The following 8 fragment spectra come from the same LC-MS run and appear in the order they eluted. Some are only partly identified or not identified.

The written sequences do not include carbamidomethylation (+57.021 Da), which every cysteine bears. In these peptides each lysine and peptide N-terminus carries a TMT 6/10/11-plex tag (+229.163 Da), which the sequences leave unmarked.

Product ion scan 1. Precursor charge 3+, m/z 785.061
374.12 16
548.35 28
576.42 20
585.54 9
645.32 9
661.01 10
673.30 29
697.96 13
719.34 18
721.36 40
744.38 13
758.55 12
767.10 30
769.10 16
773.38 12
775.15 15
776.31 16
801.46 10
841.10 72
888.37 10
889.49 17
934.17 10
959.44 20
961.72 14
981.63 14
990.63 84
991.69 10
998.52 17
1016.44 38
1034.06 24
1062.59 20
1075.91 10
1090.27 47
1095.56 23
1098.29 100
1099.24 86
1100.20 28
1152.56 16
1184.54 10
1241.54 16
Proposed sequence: GSP[Oxidation]GEAGSAGPAGPP[Oxidation]GLRGSP[Oxidation]GSR
Confidence: 65%
Runners-up: GSP[Oxidation]GEAGSAGPAGP[Oxidation]PGLRGSP[Oxidation]GSR, 5%
Measured neutral mass: 2352.161 Da
Fragment ions (first sequence):
374.12 16 b2
548.35 28 unassigned
576.42 20 y12-H2O^2 or y6
585.54 9 y12^2
645.32 9 a5
661.01 10 unassigned
673.30 29 b5
697.96 13 y15^2
719.34 18 unassigned
721.36 40 unassigned
744.38 13 b6
758.55 12 unassigned
767.10 30 unassigned
769.10 16 unassigned
773.38 12 a7
775.15 15 unassigned
776.31 16 unassigned
801.46 10 b7
841.10 72 y19^2
888.37 10 b8
889.49 17 b18^2
934.17 10 y21^2
959.44 20 b9
961.72 14 b20^2
981.63 14 y22-H2O^2
990.63 84 y22^2
991.69 10 unassigned
998.52 17 y10-NH3 or b10-H2O
1016.44 38 b10
1034.06 24 y23^2
1062.59 20 unassigned
1075.91 10 unassigned
1090.27 47 b23^2
1095.56 23 y11-NH3 or b11-H2O
1098.29 100 unassigned
1099.24 86 unassigned
1100.20 28 unassigned
1152.56 16 y12-NH3
1184.54 10 b12
1241.54 16 b13

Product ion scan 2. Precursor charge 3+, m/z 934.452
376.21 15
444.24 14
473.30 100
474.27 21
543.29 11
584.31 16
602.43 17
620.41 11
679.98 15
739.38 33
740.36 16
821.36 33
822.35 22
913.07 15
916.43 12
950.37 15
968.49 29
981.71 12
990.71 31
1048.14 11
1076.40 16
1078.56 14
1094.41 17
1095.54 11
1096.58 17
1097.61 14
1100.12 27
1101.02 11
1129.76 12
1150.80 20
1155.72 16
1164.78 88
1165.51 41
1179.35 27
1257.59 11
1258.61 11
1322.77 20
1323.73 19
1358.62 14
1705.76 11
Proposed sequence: VDVYDEGSYTCSVQTQHEPK via the M+1 peak
Confidence: 85%
Formula: C115[13C]8H188N28[15N]2O42S; From protein: Limbic system-associated membrane protein (Lsamp, Q8BLK3); Protein positions: 101-120; Organism: Mus musculus; Measured neutral mass: 2800.334 Da (M+1 peak)
Fragment ions:
376.21 15 y1
444.24 14 b2
473.30 100 y2
474.27 21 y2 M+1
543.29 11 b3
584.31 16 y3-H2O
602.43 17 y3
620.41 11 unassigned
679.98 15 b10^2
739.38 33 y4
740.36 16 y4 M+1
821.36 33 b5
822.35 22 b5 M+1
913.07 15 unassigned
916.43 12 unassigned
950.37 15 b6
968.49 29 y6
981.71 12 unassigned
990.71 31 y15^2
1048.14 11 y16^2
1076.40 16 b8-H2O
1078.56 14 y7-H2O
1094.41 17 b8
1095.54 11 b8 M+1
1096.58 17 y7
1097.61 14 y7 M+1
1100.12 27 b17^2
1101.02 11 unassigned
1129.76 12 y17^2
1150.80 20 unassigned
1155.72 16 b18-H2O^2
1164.78 88 b18^2
1165.51 41 unassigned
1179.35 27 y18^2
1257.59 11 b9
1258.61 11 b9 M+1
1322.77 20 unassigned
1323.73 19 unassigned
1358.62 14 b10
1705.76 11 unassigned

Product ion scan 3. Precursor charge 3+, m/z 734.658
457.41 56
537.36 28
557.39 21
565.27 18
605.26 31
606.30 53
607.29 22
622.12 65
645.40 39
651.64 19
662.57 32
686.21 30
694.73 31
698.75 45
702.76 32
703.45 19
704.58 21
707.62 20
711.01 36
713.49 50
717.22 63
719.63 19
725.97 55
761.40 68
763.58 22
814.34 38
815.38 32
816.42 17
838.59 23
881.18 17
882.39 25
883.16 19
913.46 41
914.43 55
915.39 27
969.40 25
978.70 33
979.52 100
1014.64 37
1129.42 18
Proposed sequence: NNVEQVCCSFECQ[Deamidated]AAR
Confidence: 60%
Measured neutral mass: 2200.952 Da
Fragment ions:
457.41 56 unassigned
537.36 28 b7^2
557.39 21 b3
565.27 18 y9^2
605.26 31 unassigned
606.30 53 y5
607.29 22 y5 M+1
622.12 65 unassigned
645.40 39 y10^2
651.64 19 unassigned
662.57 32 unassigned
686.21 30 b4
694.73 31 y11^2
698.75 45 unassigned
702.76 32 unassigned
703.45 19 unassigned
704.58 21 unassigned
707.62 20 unassigned
711.01 36 unassigned
713.49 50 unassigned
717.22 63 unassigned
719.63 19 unassigned
725.97 55 unassigned
761.40 68 unassigned
763.58 22 unassigned
814.34 38 b5
815.38 32 unassigned
816.42 17 unassigned
838.59 23 unassigned
881.18 17 unassigned
882.39 25 y7
883.16 19 unassigned
913.46 41 b6
914.43 55 unassigned
915.39 27 unassigned
969.40 25 y8
978.70 33 b14^2
979.52 100 unassigned
1014.64 37 b15^2
1129.42 18 y9

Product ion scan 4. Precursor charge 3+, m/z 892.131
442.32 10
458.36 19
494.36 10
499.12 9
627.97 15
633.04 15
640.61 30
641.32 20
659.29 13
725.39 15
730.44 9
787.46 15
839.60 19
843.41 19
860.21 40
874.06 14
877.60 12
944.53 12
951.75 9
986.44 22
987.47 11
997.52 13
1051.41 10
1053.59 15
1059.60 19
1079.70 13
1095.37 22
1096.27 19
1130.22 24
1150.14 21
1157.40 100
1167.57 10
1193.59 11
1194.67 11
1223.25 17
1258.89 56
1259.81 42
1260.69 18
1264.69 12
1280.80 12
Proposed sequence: GETGPAGRP[Oxidation]GEVGPP[Oxidation]GPP[Oxidation]GPAGEK
Confidence: 65%
Runners-up: GETGPAGRP[Oxidation]GEVGPP[Oxidation]GP[Oxidation]PGPAGEK, 5%
Measured neutral mass: 2673.371 Da
Fragment ions (first sequence):
442.32 10 unassigned
458.36 19 unassigned
494.36 10 unassigned
499.12 9 unassigned
627.97 15 b11^2
633.04 15 unassigned
640.61 30 unassigned
641.32 20 unassigned
659.29 13 unassigned
725.39 15 unassigned
730.44 9 y5
787.46 15 y6
839.60 19 b16^2
843.41 19 unassigned
860.21 40 y16^2
874.06 14 unassigned
877.60 12 unassigned
944.53 12 b18^2
951.75 9 unassigned
986.44 22 unassigned
987.47 11 unassigned
997.52 13 y8
1051.41 10 y20^2 or b9-NH3
1053.59 15 unassigned
1059.60 19 unassigned
1079.70 13 y21^2
1095.37 22 unassigned
1096.27 19 unassigned
1130.22 24 y22^2
1150.14 21 b23^2
1157.40 100 unassigned
1167.57 10 y10
1193.59 11 unassigned
1194.67 11 unassigned
1223.25 17 unassigned
1258.89 56 unassigned
1259.81 42 unassigned
1260.69 18 unassigned
1264.69 12 y11
1280.80 12 unassigned

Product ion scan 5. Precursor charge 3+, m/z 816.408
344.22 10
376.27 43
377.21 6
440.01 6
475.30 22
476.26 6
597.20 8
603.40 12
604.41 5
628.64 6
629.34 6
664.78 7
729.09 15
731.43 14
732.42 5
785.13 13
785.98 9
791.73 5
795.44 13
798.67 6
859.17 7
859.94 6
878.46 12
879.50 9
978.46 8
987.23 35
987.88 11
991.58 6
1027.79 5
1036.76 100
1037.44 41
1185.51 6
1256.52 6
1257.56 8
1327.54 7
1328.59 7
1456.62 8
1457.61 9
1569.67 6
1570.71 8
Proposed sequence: NPGVGN[Deamidated]GDDEAAELM[Oxidation]QQVK
Confidence: 95%
Formula: C96[13C]8H169N25[15N]2O38S; From protein: Microtubule-associated protein RP/EB family member 1 (Mapre1, Q61166); Protein positions: 183-201; Organism: Mus musculus; Measured neutral mass: 2446.202 Da
Fragment ions:
344.22 10 b1
376.27 43 y1
377.21 6 y1 M+1
440.01 6 y5^2
475.30 22 y2
476.26 6 y2 M+1
597.20 8 b4
603.40 12 y3
604.41 5 y3 M+1
628.64 6 b11^2
629.34 6 unassigned
664.78 7 b12^2
729.09 15 b13^2
731.43 14 y4
732.42 5 y4 M+1
785.13 13 b14^2
785.98 9 unassigned
791.73 5 unassigned
795.44 13 unassigned
798.67 6 unassigned
859.17 7 unassigned
859.94 6 unassigned
878.46 12 y5
879.50 9 unassigned
978.46 8 unassigned
987.23 35 b17^2
987.88 11 unassigned
991.58 6 y6
1027.79 5 unassigned
1036.76 100 b18^2
1037.44 41 unassigned
1185.51 6 b10
1256.52 6 b11
1257.56 8 unassigned
1327.54 7 b12
1328.59 7 b12 M+1
1456.62 8 b13
1457.61 9 b13 M+1
1569.67 6 b14
1570.71 8 unassigned

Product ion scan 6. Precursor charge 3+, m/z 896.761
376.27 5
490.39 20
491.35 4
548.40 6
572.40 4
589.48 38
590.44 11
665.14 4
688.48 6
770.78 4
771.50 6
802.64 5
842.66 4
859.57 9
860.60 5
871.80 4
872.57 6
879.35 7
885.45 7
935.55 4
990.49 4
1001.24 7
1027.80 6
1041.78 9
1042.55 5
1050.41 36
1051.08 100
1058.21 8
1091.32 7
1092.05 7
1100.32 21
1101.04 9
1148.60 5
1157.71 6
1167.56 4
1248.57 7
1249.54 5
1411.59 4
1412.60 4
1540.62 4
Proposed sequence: W[Trp->Kynurenin]QPDTEEEYEDSSGNVVNK
Confidence: 85%
Formula: C109[13C]8H176N26[15N]2O44; From protein: Splicing factor 3A subunit 3 (Sf3a3, Q9D554); Protein positions: 471-489; Organism: Mus musculus; Measured neutral mass: 2687.261 Da
Fragment ions:
376.27 5 y1
490.39 20 y2
491.35 4 y2 M+1
548.40 6 b2
572.40 4 y3-NH3
589.48 38 y3
590.44 11 y3 M+1
665.14 4 unassigned
688.48 6 y4
770.78 4 unassigned
771.50 6 unassigned
802.64 5 y5
842.66 4 unassigned
859.57 9 y6
860.60 5 y6 M+1
871.80 4 unassigned
872.57 6 unassigned
879.35 7 unassigned
885.45 7 unassigned
935.55 4 unassigned
990.49 4 b6
1001.24 7 unassigned
1027.80 6 unassigned
1041.78 9 b16-H2O^2
1042.55 5 unassigned
1050.41 36 b16^2
1051.08 100 unassigned
1058.21 8 unassigned
1091.32 7 unassigned
1092.05 7 unassigned
1100.32 21 b17^2
1101.04 9 unassigned
1148.60 5 unassigned
1157.71 6 unassigned
1167.56 4 unassigned
1248.57 7 b8
1249.54 5 b8 M+1
1411.59 4 b9
1412.60 4 b9 M+1
1540.62 4 b10

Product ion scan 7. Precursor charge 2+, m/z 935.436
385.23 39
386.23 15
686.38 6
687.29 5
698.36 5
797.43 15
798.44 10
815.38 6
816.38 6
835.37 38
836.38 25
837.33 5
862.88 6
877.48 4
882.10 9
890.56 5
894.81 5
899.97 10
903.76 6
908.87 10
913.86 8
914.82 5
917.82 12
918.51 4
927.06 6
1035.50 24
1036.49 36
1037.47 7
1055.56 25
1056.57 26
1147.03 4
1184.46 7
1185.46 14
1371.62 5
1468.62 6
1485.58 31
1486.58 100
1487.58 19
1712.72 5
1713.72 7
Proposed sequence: TQCTDGYEWDPIR
Confidence: 80%
Measured neutral mass: 1868.857 Da
Fragment ions:
385.23 39 y3
386.23 15 unassigned
686.38 6 y5
687.29 5 unassigned
698.36 5 unassigned
797.43 15 y6-H2O
798.44 10 y6-H2O M+1
815.38 6 y6
816.38 6 unassigned
835.37 38 b5
836.38 25 b5 M+1
837.33 5 unassigned
862.88 6 unassigned
877.48 4 unassigned
882.10 9 unassigned
890.56 5 unassigned
894.81 5 unassigned
899.97 10 unassigned
903.76 6 unassigned
908.87 10 unassigned
913.86 8 unassigned
914.82 5 unassigned
917.82 12 unassigned
918.51 4 unassigned
927.06 6 unassigned
1035.50 24 y8
1036.49 36 unassigned
1037.47 7 unassigned
1055.56 25 b7
1056.57 26 unassigned
1147.03 4 unassigned
1184.46 7 b8
1185.46 14 unassigned
1371.62 5 unassigned
1468.62 6 b10-NH3
1485.58 31 b10
1486.58 100 unassigned
1487.58 19 unassigned
1712.72 5 unassigned
1713.72 7 unassigned

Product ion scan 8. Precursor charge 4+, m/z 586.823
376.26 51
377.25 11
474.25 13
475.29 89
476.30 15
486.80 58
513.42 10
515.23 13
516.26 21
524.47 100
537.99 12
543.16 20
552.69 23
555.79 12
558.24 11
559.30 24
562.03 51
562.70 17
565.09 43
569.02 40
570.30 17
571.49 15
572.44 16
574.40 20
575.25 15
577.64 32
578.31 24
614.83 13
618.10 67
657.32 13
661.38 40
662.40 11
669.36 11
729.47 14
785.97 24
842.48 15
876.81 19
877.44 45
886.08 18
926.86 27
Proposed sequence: GHFQN[Deamidated]TEFHELISVVK
Confidence: 70%
Runners-up: GHFQ[Deamidated]NTEFHELISVVK, 20%
From protein: Serine hydrolase RBBP9 (Rbbp9, O88851); Protein positions: 164-179; Organism: Mus musculus; Measured neutral mass: 2343.263 Da
Fragment ions (first sequence):
376.26 51 y1
377.25 11 y1 M+1
474.25 13 unassigned
475.29 89 y2
476.30 15 y2 M+1
486.80 58 b10^3
513.42 10 unassigned
515.23 13 unassigned
516.26 21 unassigned
524.47 100 b11^3
537.99 12 unassigned
543.16 20 unassigned
552.69 23 unassigned
555.79 12 unassigned
558.24 11 unassigned
559.30 24 unassigned
562.03 51 b12^3
562.70 17 unassigned
565.09 43 unassigned
569.02 40 unassigned
570.30 17 unassigned
571.49 15 unassigned
572.44 16 unassigned
574.40 20 y3
575.25 15 unassigned
577.64 32 y8^2
578.31 24 unassigned
614.83 13 unassigned
618.10 67 unassigned
657.32 13 unassigned
661.38 40 y4
662.40 11 y4 M+1
669.36 11 unassigned
729.47 14 b10^2
785.97 24 b11^2
842.48 15 b12^2
876.81 19 unassigned
877.44 45 unassigned
886.08 18 b13^2
926.86 27 unassigned

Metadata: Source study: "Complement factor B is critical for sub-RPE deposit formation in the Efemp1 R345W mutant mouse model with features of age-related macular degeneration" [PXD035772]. Biological source: Mus musculus. Digest: trypsin. Precursors were fragmented using CID; instrument: Orbitrap Fusion Lumos. Fragment tolerance: 0.5 m/z.